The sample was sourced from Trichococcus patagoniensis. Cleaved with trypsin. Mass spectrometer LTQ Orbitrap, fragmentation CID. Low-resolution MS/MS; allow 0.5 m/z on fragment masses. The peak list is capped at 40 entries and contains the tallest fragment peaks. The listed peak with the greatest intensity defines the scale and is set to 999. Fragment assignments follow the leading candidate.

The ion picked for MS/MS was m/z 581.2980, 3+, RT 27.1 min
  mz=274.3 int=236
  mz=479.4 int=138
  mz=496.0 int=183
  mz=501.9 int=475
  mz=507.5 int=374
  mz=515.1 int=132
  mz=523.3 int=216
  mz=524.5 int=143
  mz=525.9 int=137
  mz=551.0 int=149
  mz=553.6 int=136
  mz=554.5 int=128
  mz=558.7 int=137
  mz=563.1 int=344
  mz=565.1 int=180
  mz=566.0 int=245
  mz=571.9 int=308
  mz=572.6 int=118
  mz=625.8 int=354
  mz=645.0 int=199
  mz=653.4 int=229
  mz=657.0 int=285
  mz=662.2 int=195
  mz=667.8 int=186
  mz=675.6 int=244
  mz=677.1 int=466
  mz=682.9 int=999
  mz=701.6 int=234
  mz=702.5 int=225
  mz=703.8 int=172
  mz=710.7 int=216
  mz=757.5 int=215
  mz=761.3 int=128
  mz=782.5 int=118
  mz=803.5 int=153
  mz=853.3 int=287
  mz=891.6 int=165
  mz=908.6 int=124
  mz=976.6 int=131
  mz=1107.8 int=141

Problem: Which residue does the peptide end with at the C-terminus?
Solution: R, arginine.

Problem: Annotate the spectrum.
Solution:
625.8: y(10)++
675.6: y(11)++
710.7: y(12)++
761.3: y(13)++
976.6: y(8)

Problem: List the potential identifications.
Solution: GYTAVC[Carbamidomethyl]NPIVNSYKR
Posterior probability: 0.99